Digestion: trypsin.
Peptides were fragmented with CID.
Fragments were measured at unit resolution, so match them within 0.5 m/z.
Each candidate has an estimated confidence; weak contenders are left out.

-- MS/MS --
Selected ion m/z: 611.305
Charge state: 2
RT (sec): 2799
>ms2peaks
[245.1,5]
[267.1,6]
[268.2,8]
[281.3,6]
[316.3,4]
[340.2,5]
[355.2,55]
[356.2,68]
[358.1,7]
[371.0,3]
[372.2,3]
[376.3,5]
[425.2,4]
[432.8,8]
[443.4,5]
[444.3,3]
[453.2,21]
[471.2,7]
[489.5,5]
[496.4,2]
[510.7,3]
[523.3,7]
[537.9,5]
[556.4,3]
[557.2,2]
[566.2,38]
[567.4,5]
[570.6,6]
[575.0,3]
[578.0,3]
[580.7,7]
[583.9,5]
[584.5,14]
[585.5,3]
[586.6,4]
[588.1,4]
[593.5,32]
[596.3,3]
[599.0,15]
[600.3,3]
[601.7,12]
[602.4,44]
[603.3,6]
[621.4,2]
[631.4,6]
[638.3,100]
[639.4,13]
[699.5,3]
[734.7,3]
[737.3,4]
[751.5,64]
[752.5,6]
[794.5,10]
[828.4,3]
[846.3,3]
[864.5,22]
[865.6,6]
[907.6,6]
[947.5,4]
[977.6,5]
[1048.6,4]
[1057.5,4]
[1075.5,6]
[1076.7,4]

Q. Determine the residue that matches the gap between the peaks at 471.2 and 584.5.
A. The separation is 113.3, consistent with leucine or isoleucine (L/I) at residue mass 113.1.

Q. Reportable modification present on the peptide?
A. Modified: yes (oxidation on M7).

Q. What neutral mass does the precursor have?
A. Taking the proton mass 1.00728 off the m/z and then multiplying by 2 gives 1220.595 Da.

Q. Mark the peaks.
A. y3 (376.3); y4 (523.3); y5 (638.3); y6 (751.5); y7 (864.5); y7^2+ (432.8); y8 (977.6); b2 (245.1); b4 (471.2); b5 (584.5); b6 (699.5); b8 (947.5); b9 (1075.5); b3-18 (340.2); b4-18 (453.2); b7-18 (828.4); b9-18 (1057.5); a4 (443.4); a5 (556.4); precursor-18^2+ (602.4); b5 13C (585.5); y5 13C (639.4); y6 13C (752.5); y7 13C (865.6); b9 13C (1076.7)

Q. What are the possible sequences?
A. EDLLIDM(ox)TQK
ID confidence: 0.99

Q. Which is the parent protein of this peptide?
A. Isoleucine--tRNA ligase (ileS, A0A1M6B3W7, Butyrivibrio fibrisolvens), residues 957 to 966.